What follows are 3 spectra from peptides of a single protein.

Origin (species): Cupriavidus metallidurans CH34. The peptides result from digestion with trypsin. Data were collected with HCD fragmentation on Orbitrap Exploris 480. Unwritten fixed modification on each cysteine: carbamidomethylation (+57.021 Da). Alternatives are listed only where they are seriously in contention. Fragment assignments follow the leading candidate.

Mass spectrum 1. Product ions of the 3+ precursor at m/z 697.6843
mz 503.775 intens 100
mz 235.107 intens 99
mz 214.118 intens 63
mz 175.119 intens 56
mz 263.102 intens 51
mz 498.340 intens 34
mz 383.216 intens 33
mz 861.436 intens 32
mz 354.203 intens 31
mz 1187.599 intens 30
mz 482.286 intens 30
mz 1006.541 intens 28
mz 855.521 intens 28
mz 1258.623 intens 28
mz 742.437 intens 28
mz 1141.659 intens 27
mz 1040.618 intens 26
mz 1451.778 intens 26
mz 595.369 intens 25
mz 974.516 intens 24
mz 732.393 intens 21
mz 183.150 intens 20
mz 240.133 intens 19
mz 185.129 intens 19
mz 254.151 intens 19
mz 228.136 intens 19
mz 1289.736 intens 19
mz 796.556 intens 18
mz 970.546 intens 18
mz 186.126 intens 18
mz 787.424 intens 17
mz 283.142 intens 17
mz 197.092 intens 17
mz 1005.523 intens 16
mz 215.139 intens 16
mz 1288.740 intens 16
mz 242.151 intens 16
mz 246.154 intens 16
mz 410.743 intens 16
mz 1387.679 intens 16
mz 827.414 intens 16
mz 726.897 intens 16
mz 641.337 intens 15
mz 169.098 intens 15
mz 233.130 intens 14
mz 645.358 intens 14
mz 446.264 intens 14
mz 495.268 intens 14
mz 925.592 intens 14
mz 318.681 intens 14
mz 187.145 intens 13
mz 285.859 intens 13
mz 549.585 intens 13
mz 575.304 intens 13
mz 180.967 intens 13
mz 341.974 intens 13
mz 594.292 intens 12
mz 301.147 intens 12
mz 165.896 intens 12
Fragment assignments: y1 +R at 175.119, y2 +A at 246.154, y3 +H at 383.216, y4 +V at 482.286, y5 +I at 595.369, y6 +F at 742.437, y7 +I at 855.521, y8 +D at 970.546, y10 +GC at 1187.599, y11 +A at 1258.623, y12 +E at 1387.679, b2 +DF at 263.102, y4-NH3++ at 233.130, a2 at 235.107
Candidate peptides:
1. DFVGTIAEAGCDIFIVHAR - 99%

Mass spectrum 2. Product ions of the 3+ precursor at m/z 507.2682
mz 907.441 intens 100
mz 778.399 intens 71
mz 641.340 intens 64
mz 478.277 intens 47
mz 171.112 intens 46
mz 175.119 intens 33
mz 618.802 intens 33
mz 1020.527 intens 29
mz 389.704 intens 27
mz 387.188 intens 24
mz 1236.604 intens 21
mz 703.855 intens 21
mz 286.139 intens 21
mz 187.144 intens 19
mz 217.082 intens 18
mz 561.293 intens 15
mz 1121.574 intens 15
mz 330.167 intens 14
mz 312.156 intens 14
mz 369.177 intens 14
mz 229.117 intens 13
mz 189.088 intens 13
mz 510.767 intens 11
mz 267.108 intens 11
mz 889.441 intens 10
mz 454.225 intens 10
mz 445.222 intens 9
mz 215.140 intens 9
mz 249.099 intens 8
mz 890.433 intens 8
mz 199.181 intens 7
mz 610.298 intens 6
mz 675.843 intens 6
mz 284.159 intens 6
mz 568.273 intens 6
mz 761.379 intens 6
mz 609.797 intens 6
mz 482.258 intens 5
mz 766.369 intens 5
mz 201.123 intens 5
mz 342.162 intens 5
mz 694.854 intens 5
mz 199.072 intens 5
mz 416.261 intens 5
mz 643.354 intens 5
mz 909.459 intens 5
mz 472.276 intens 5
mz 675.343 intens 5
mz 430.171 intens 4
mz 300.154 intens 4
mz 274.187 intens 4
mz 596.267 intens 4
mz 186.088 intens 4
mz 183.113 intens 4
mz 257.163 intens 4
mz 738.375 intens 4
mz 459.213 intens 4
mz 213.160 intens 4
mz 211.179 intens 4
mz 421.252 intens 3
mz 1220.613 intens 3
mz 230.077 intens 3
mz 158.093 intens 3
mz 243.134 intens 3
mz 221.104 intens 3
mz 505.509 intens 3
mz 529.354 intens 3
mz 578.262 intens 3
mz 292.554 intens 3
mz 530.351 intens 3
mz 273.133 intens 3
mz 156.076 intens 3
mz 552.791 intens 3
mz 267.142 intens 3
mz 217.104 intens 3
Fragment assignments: y1 +R at 175.119, y2 +V at 274.187, y3 +F at 421.252, y4 +G at 478.277, y5 +Y at 641.340, y6 +H at 778.399, y6++ at 389.704, y7 +E at 907.441, y7++ at 454.225, y8 +I at 1020.527, y8++ at 510.767, y9 +T at 1121.574, y9++ at 561.293, y10 +D at 1236.604, y10++ at 618.802, y11++ +I at 675.343, y12++ +G at 703.855, b2 +IG at 171.112, y1-NH3 at 158.093, y2-NH3 at 257.163, y6-NH3 at 761.379, y7-H2O++ at 445.222, y10-H2O++ at 609.797, y12-H2O++ at 694.854, b5-H2O at 482.258, TI-CO internal at 187.144, DT-CO internal at 189.088, DT-H2O internal at 199.072, ID-CO internal at 201.123, TI internal at 215.140, DT internal at 217.082, ID internal at 229.117, IE internal at 243.134, EH-H2O internal at 249.099, EH internal at 267.108, GID internal at 286.139, IDT-H2O internal at 312.156, IDT internal at 330.167, GIDT internal at 387.188, EHY internal at 430.171, y10-H2O++ M+1 at 610.298, y11++ M+1 at 675.843
Candidate peptides:
1. IGIDTIEHYGFVR - 99%

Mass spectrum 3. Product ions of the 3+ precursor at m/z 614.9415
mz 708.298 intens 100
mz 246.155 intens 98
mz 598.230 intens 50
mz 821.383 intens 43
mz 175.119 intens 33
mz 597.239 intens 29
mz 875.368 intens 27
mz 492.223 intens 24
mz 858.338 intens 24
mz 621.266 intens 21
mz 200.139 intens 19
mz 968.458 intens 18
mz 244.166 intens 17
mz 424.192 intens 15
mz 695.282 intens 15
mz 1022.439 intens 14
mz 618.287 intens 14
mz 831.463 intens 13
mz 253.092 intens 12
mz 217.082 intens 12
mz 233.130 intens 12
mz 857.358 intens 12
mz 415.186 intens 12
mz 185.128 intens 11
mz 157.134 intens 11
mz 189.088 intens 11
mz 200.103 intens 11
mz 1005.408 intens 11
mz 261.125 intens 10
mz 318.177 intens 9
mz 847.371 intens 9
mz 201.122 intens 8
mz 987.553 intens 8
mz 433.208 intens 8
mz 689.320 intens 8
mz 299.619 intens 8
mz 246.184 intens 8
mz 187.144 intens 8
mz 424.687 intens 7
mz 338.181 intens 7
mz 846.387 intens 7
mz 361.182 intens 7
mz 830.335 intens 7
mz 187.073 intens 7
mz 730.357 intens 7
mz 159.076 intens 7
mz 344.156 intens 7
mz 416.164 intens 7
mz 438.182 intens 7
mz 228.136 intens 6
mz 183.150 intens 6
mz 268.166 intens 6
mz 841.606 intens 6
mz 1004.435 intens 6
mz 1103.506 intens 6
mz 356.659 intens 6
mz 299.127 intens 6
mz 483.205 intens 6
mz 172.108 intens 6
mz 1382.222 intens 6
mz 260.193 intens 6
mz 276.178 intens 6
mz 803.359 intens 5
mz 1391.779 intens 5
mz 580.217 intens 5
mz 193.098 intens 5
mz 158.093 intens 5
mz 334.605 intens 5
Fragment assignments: y1 +R at 175.119, y2 +A at 246.155, y3 +D at 361.182, y4 +M at 492.223, y5 +E at 621.266, y6 +S at 708.298, y7 +L at 821.383, y8 +F at 968.458, b2 +QA at 200.103, b6++ at 356.659, b7 +Y at 875.368, b7++ at 438.182, b8 +F at 1022.439, y1-NH3 at 158.093, y3-NH3 at 344.156, b4-NH3 at 483.205, b5-H2O at 597.239, b5-NH3 at 598.230, b5-H2O++ at 299.127, b5-NH3++ at 299.619, b6-NH3 at 695.282, b7-H2O at 857.358, b7-NH3 at 858.338, b8-H2O at 1004.435, b8-NH3 at 1005.408, a2 at 172.108, a7 at 847.371, DA-CO internal at 159.076, DA internal at 187.073, SE-CO internal at 189.088, LS internal at 201.122, SE internal at 217.082, PY-CO internal at 233.130, HD internal at 253.092, PY internal at 261.125
Candidate peptides:
1. QAYHDPYFLSEMDAR - 99%

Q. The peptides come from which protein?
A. tRNA-dihydrouridine(20/20a) synthase (dus, Q1LLV8).

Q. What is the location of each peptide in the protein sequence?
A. IGIDTIEHYGFVR (154-166), DFVGTIAEAGCDIFIVHAR (167-185), QAYHDPYFLSEMDAR (247-261).

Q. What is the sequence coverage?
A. 13% of the protein: 47 of 351 residues.